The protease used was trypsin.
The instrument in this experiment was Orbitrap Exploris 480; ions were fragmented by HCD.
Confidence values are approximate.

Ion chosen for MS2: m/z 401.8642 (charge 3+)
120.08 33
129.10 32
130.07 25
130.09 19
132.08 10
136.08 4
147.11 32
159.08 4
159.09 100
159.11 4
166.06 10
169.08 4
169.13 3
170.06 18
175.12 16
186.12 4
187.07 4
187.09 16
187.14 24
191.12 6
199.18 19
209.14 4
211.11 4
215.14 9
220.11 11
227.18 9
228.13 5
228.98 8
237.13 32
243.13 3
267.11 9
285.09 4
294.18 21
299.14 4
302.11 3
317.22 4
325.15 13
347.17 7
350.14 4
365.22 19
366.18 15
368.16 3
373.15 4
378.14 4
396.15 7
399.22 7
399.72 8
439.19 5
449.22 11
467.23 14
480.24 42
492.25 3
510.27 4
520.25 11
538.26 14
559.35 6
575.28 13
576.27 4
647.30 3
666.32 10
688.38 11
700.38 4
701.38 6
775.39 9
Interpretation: VHETAWDAFK
Probability correct: 99%
PTMs: none
Chemical formula: C56H78N14O16
Calculated monoisotopic mass: 1202.5720 Da
Precursor error: -1.0 ppm
Order not shown by the fragments: V1-H2
Fragment matches:
  120.08 F immonium
  129.10 y1-H2O
  130.09 y1-NH3
  147.11 y1
  159.09 W immonium
  209.14 a2
  237.13 b2
  267.11 internal HE
  294.18 y2
  302.11 internal WD
  325.15 y5-NH3²⁺
  350.14 internal HET-H2O
  365.22 y3
  366.18 b3
  368.16 internal HET
  373.15 internal AWD
  439.19 internal HETA
  449.22 b4-H2O
  467.23 b4
  480.24 y4
  510.27 a5
  520.25 b5-H2O
  538.26 b5
  666.32 y5